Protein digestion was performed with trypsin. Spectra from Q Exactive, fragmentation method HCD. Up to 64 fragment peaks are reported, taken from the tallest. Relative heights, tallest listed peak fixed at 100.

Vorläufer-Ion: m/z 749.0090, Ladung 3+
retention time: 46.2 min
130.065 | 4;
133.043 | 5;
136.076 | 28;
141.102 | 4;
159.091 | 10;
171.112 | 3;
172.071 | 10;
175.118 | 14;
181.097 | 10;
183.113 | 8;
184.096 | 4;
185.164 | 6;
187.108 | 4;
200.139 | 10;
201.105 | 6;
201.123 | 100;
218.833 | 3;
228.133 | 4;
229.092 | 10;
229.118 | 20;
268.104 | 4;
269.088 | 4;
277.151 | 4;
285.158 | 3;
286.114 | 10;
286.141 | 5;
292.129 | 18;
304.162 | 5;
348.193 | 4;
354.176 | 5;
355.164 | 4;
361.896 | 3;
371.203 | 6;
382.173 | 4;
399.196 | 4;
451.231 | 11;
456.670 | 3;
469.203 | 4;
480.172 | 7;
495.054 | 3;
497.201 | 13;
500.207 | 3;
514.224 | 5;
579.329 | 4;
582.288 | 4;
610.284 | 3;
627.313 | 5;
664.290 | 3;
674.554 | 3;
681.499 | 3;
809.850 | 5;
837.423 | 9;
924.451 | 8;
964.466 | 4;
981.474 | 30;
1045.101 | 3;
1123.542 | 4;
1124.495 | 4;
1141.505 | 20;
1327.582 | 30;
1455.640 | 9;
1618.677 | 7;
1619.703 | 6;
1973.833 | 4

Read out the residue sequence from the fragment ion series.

A precursor at m/z 749.0090 with charge 3+ means a neutral mass of 2244.005 Da.

From a start of water plus a proton (19.018), the y ions read from the C-terminal end:
y1 175.118: +156.100 = R
y2 304.162: +129.044 = E
y3 451.231: +147.069 = F
y4 579.329: +128.098 = K
y(n) 837.423: +258.094 = a gap consistent with E + E
y(n) 924.451: +87.028 = S
y(n) 981.474: +57.023 = G
y(n) 1141.505: +160.031 = C(+57.02)
y(n) 1327.582: +186.077 = W
y(n) 1455.640: +128.058 = Q
What remains between the final y ion and the whole peptide (MH+)? 789.37 = a gap of unknown composition

The b ions, taken from the N-terminus, build up from a proton (1.007):
b2 229.118: +228.111 = a gap that may be D + L/I, or E + V, or M + P (this step gives no order)
b3 286.141: +57.023 = G
b5 514.224: +228.083 = a gap that may be M + P, or N + N (this step gives no order)
b6 627.313: +113.089 = L/I

b 627.313 plus y 1455.640 differs from the neutral mass plus two protons by 163.07 = Y

Combined: {228.111}G{228.083}LYQWC[Carbamidomethyl]GS{258.094}KFER. These steps give only the mass of each gap. Read L as L or I.

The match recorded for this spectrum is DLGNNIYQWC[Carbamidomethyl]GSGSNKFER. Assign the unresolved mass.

228.111 Da is DL, whose residues add up to 228.111.
228.083 Da is NN, whose residues add up to 228.086.
258.094 Da is GSN, whose residues add up to 258.096.
Its calculated mass is 2244.002 Da, and the precursor gives 2244.005.

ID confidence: 0.99
Fragment assignments: 175.12 (y1), 304.16 (y2), 451.23 (y3), 579.33 (y4), 837.42 (y7), 924.45 (y8), 981.47 (y9), 1141.51 (y10), 1327.58 (y11), 664.29 (y11²⁺), 1455.64 (y12), 809.85 (y13²⁺), 229.12 (b2), 286.14 (b3), 514.22 (b5), 627.31 (b6), 382.17 (b4-H2O), 497.20 (b5-NH3), 610.28 (b6-NH3), 201.12 (a2), 171.11 (internal LG), 172.07 (internal GN), 200.14 (internal NI-CO), 228.13 (internal NI), 229.09 (internal NN), 285.16 (internal LGN), 286.11 (internal GNN), 292.13 (internal YQ), 399.20 (internal LGNN), 133.04 (immonium C(cam)), 136.08 (immonium Y), 159.09 (immonium W)